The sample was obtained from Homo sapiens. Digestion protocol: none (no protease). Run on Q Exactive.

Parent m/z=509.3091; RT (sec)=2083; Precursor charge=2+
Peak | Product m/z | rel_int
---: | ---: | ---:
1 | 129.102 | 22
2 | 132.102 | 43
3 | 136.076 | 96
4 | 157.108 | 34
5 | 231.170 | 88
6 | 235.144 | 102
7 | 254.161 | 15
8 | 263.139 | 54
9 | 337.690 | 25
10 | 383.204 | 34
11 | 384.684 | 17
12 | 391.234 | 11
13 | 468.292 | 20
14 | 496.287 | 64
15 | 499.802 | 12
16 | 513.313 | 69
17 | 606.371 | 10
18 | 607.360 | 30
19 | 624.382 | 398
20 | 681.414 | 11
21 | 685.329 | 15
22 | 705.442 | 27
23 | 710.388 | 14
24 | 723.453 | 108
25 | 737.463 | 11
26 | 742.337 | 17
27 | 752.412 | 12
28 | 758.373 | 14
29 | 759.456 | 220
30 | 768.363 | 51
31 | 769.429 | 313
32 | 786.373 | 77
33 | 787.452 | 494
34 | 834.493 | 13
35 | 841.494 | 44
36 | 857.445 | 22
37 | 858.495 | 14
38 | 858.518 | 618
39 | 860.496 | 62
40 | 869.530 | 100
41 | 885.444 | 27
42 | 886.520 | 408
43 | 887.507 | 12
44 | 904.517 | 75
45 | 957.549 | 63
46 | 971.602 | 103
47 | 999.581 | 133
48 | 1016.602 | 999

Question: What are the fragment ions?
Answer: 132.102 -> y1, 231.170 -> y2, 254.161 -> b2, 383.204 -> b3, 496.287 -> b4, 624.382 -> b5, 787.452 -> b6, 886.520 -> b7, 606.371 -> b5-H2O, 607.360 -> b5-NH3, 769.429 -> b6-H2O, 468.292 -> a4, 759.456 -> a6, 858.518 -> a7, 391.234 -> internal KYV, 136.076 -> Y immonium

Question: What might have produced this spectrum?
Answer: {"RPEIKYVL": "99%"}

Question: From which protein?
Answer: Schlafen family member 5 (SLFN5, Q08AF3), residues 271 to 278.

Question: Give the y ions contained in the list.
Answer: y1 and y2.